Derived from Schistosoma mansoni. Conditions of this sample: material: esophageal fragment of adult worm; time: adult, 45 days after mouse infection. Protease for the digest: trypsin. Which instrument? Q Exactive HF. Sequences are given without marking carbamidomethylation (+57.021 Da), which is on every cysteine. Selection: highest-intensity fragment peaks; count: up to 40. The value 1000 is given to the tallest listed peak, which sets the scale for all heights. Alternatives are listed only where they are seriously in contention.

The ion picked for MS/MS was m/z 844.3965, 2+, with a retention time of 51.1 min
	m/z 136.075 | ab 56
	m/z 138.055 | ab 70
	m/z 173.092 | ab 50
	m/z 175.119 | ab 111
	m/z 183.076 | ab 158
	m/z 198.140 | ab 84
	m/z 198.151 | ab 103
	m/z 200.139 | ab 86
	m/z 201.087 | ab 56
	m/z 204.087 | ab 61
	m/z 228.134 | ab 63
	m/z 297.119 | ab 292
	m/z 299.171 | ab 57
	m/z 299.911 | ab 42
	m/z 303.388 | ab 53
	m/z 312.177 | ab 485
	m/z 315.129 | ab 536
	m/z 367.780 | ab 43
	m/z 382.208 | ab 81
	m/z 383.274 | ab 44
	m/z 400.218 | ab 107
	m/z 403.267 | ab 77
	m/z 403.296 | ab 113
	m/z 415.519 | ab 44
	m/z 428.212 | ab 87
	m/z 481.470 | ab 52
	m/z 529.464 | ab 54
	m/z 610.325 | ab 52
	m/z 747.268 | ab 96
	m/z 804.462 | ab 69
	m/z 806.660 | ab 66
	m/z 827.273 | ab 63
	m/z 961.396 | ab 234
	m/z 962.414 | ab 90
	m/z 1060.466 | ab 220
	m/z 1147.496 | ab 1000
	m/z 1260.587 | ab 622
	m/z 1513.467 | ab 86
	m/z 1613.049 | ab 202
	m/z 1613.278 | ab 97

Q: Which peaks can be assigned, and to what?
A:
175.119: y1
312.177: y2
747.268: y5
961.396: y7
1060.466: y8
1147.496: y9
1260.587: y10
201.087: b2
315.129: b3
428.212: b4
183.076: b2-H2O
297.119: b3-H2O
610.325: b6-H2O
173.092: a2
400.218: a4
200.139: internal-NI-CO
228.134: internal-NI
299.171: internal-ANI

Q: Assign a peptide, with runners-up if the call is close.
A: EANILSVTLCCDHR (secure)

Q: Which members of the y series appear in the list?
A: y1, y2, y5, y7, y8, y9 and y10.

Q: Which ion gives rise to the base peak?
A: At m/z 1147.496: y9, corresponding to the last 9 residues (SVTLCCDHR), charge 1+.

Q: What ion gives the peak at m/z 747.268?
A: m/z 747.268 is assigned as y5, that is, the last 5 residues (CCDHR), charge 1+.